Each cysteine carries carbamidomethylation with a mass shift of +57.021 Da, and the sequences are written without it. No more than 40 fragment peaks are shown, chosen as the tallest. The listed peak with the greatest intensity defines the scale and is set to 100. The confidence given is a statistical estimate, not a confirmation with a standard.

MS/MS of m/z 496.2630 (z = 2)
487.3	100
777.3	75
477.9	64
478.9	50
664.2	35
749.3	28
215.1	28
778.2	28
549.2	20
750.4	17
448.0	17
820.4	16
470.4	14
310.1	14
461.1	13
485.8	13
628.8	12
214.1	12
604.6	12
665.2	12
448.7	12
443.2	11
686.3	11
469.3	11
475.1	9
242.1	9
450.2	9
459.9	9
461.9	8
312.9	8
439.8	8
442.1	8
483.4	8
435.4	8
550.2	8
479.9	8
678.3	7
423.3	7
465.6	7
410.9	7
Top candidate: LTIDTSWR
Conf.: 0.99
Monoisotopic mass: 990.5134 Da
Intensity explained: 45%
Bond coverage: 4 of 7
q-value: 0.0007
Precursor neutral mass: 990.511 Da
Order taken from the database: T5-R8
Peak annotations: 215.1 -> b2 | 310.1 -> b3-H2O | 439.8 -> y7++ | 443.2 -> b4 | 487.3 -> precursor-H2O++ | 549.2 -> y4 | 550.2 -> y4 M+1 | 664.2 -> y5 | 665.2 -> y5 M+1 | 777.3 -> y6 | 778.2 -> y6 M+1

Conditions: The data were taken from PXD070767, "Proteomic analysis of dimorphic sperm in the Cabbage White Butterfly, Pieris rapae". Sample species: Pieris rapae rapae. The study characterizes the sperm proteome of the Cabbage White butterfly, comparing fertilizing eupyrene sperm with anucleate apyrene sperm. Sperm morphs were separated by panning from wild-caught adult males, pooled three males per biological replicate (six per morph), and analyzed label-free with technical replicates. Conditions of this sample: health: wild-caught adult male. The protease here was trypsin. Instrument: Orbitrap Fusion Lumos, CID. Low-resolution MS/MS; allow 0.5 m/z on fragment masses.